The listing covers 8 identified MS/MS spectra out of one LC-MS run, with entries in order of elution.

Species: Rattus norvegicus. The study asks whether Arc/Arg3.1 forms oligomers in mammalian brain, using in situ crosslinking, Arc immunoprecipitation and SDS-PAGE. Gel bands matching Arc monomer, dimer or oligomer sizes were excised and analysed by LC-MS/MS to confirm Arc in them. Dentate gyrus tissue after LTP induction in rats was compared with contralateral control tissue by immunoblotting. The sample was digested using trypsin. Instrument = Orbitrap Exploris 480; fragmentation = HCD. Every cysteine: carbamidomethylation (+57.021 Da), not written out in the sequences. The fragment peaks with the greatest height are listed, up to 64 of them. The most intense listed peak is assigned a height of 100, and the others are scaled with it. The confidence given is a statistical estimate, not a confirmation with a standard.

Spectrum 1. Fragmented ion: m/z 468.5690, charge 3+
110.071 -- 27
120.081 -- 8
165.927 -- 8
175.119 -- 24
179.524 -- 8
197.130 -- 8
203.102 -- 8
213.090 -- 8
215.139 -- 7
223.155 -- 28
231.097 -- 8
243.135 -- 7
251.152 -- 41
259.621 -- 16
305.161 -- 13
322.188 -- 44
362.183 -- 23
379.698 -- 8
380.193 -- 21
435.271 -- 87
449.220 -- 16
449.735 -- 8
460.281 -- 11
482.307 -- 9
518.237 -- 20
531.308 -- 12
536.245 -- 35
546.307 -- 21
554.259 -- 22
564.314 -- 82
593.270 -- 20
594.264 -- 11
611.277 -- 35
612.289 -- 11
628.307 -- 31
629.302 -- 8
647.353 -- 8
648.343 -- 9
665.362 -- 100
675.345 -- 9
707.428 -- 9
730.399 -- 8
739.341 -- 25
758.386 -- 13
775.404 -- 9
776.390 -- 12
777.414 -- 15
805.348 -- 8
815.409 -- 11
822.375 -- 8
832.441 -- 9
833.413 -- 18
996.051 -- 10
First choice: HLESSGQTEIFR (high)
Modifications: none
Intensity explained: 75%
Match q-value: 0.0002
Order not shown by the fragments: H1-L2
Annotated peaks:
ion	m/z
y1+	175.12
y2+	322.19
y3+	435.27
y4+	564.31
y5+	665.36
b2+	251.15
b3+	380.19
b5+	554.26
b6+	611.28
b7+	739.34
y2-NH3+	305.16
y4-H2O+	546.31
y5-H2O+	647.35
y5-NH3+	648.34
y6-H2O+	775.40
y6-NH3+	776.39
y7-H2O+	832.44
y7-NH3+	833.41
b3-H2O+	362.18
b4-H2O+	449.22
b5-H2O+	536.25
b6-H2O+	593.27
b8-H2O+	822.38
a2+	223.16
int. TE-CO	203.10
int. LE-CO	215.14
int. TE	231.10
int. LE	243.14
Imm-H	110.07
Imm-F	120.08

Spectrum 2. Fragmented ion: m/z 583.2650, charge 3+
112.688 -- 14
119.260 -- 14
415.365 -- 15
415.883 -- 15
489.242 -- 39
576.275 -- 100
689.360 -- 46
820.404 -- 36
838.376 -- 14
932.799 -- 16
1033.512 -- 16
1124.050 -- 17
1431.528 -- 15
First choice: TAEDGPDLEMLSGQER (fairly high)
Modifications: none
Intensity explained: 62%
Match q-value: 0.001
Species: Rattus norvegicus
Order not shown by the fragments: T1-E9, G13-R16
Annotated peaks:
ion	m/z
y4+	489.24
y5+	576.28
y6+	689.36
y7+	820.40

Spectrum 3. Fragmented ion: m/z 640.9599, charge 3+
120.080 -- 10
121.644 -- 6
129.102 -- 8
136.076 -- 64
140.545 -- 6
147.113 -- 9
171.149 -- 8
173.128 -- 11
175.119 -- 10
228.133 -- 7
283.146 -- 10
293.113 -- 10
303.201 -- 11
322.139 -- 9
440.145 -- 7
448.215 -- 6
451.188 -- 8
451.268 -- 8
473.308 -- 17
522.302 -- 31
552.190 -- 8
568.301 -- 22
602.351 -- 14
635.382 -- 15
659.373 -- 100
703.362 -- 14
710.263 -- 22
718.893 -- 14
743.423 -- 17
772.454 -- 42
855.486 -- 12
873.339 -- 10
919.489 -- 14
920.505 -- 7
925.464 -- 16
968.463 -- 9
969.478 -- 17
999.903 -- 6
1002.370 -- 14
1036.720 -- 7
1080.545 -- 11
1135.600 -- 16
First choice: TGYESGDYEM(ox)LGEGLGVK (fairly high)
Modifications: oxidation on M10
Intensity explained: 55%
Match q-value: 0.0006
Species: Rattus norvegicus
Order not shown by the fragments: T1-Y3, S5-D7, G14-L15, G16-V17
Annotated peaks:
ion	m/z
y1+	147.11
y3+	303.20
y5+	473.31
y6+	602.35
y7+	659.37
y8+	772.45
y9+	919.49
b3+	322.14
b4+	451.19
b7+	710.26
b8+	873.34
b9+	1002.37
y1-H2O+	129.10
int. GLG	228.13
int. YE	293.11
int. YEM(ox)	440.15
Imm-Y	136.08

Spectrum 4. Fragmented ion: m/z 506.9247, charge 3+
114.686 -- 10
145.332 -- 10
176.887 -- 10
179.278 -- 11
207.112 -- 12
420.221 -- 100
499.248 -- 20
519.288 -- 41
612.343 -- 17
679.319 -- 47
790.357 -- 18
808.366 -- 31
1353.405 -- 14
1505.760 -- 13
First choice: AALNELVECVGSTR (fairly high)
Modifications: only the fixed ones
Intensity explained: 78%
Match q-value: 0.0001
Species: Rattus norvegicus
Order not shown by the fragments: A1-E5, G11-R14
Annotated peaks:
ion	m/z
y4+	420.22
y5+	519.29
y6+	679.32
y7+	808.37
b5+	499.25
b6+	612.34
y7-H2O+	790.36

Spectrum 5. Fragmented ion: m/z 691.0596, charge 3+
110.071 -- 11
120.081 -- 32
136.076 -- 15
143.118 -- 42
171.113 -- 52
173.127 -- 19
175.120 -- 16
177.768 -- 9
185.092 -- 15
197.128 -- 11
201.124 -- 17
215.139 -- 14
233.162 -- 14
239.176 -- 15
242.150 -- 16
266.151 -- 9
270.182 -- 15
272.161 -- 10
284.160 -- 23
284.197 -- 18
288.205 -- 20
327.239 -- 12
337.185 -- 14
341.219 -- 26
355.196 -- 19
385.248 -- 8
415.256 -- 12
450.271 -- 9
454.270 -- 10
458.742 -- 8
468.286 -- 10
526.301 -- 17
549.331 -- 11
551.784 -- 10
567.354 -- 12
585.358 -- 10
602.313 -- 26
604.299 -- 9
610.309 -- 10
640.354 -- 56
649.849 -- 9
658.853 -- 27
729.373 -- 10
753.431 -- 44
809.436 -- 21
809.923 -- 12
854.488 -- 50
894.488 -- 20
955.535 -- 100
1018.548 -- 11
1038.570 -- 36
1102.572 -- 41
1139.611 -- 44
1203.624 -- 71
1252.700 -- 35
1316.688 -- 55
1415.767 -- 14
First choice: VALGITTVLTM(ox)TTINTHLR (high)
Modifications: oxidation on M11
Intensity explained: 74%
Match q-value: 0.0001
Order not shown by the fragments: V1-A2, N15-H17
Annotated peaks:
ion	m/z
y1+	175.12
y2+	288.21
y5+	640.35
y6+	753.43
y7+	854.49
y8+	955.54
y9+	1102.57
y9++	551.78
y10+	1203.62
y10++	602.31
y11+	1316.69
y11++	658.85
y12+	1415.77
y14++	809.44
y16++	894.49
b2+	171.11
b3+	284.20
b4+	341.22
y9-CH4SO+	1038.57
y10-CH4SO+	1139.61
y11-CH4SO+	1252.70
y11-H2O++	649.85
a2+	143.12
int. TV-CO	173.13
int. IT-H2O	197.13
int. TV	201.12
int. IT	215.14
int. ALG	242.15
int. GIT	272.16
int. LGIT	385.25
int. ITTV	415.26
Imm-H	110.07

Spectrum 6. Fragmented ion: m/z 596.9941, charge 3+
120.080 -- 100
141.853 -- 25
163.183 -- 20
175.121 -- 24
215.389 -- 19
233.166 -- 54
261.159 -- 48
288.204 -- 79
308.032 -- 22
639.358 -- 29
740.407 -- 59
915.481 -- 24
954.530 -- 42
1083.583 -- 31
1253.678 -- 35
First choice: FLFQGLETLTHVDLR (high)
Modifications: none
Intensity explained: 82%
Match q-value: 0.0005
Species: Rattus norvegicus
Order not shown by the fragments: F1-L2, F3-Q4, G5-L6, T8-L9, H11-D13
Annotated peaks:
ion	m/z
y1+	175.12
y2+	288.20
y5+	639.36
y6+	740.41
y8+	954.53
y9+	1083.58
y11+	1253.68
b2+	261.16
a2+	233.17
Imm-F	120.08

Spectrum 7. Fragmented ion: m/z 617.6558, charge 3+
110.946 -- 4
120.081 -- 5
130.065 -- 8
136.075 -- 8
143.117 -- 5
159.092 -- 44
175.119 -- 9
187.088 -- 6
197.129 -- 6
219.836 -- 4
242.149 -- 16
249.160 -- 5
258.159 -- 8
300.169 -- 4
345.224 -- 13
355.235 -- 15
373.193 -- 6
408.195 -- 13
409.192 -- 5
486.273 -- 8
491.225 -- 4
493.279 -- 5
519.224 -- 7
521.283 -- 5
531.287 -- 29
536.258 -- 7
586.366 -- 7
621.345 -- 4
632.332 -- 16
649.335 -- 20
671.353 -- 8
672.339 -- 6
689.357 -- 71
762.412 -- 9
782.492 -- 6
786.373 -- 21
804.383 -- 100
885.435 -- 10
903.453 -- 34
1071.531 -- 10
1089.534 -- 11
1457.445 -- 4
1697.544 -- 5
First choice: IQLMYIWVDGTGEGLR (high)
Modifications: none
Intensity explained: 82%
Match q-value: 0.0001
Order not shown by the fragments: I1-Q2, G12-E13, G14-L15
Annotated peaks:
ion	m/z
y1+	175.12
y3+	345.22
y5+	531.29
y6+	632.33
y7+	689.36
y8+	804.38
y9+	903.45
y10+	1089.53
b2+	242.15
b3+	355.24
b4+	486.27
b5+	649.34
b6+	762.41
y7-H2O+	671.35
y8-H2O+	786.37
y9-H2O+	885.44
y10-H2O+	1071.53
y10-H2O++	536.26
a5+	621.35
int. IW	300.17
int. QLM	373.19
int. LMY	408.20
Imm-Y	136.08
Imm-W	159.09

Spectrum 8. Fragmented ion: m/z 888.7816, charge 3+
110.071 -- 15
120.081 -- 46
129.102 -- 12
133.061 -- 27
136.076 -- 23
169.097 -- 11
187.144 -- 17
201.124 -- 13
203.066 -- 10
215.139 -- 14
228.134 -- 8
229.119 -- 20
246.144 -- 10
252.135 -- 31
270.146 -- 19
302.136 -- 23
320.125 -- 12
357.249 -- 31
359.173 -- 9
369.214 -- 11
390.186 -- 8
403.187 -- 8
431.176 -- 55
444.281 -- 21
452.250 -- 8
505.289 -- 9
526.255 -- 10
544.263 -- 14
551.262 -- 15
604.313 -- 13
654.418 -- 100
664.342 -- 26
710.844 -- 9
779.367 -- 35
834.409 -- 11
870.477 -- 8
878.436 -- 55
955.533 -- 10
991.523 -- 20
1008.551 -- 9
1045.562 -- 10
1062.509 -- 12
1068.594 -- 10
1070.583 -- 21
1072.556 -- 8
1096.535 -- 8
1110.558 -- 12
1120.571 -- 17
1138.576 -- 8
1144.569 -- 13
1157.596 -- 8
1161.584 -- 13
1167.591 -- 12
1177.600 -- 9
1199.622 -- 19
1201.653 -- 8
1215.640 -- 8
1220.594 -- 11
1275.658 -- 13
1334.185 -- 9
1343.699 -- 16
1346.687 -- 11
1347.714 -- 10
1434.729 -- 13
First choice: SDVEIPATVTAFSFEDDSVPLSPLK (fairly high)
Modifications: none
Intensity explained: 41%
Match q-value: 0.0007
Species: Rattus norvegicus
Order not shown by the fragments: S1-D2, P6-S13, D17-V19, P20-L21, P23-K25
Annotated peaks:
ion	m/z
y3+	357.25
y4+	444.28
y6+	654.42
y9+	955.53
y10+	1070.58
y11+	1199.62
y12+	1346.69
b2+	203.07
b3+	302.14
b4+	431.18
b5+	544.26
y1-H2O+	129.10
b5-H2O+	526.26
int. PAT-H2O	252.14
int. PAT	270.15
int. PATV	369.21
Imm-F	120.08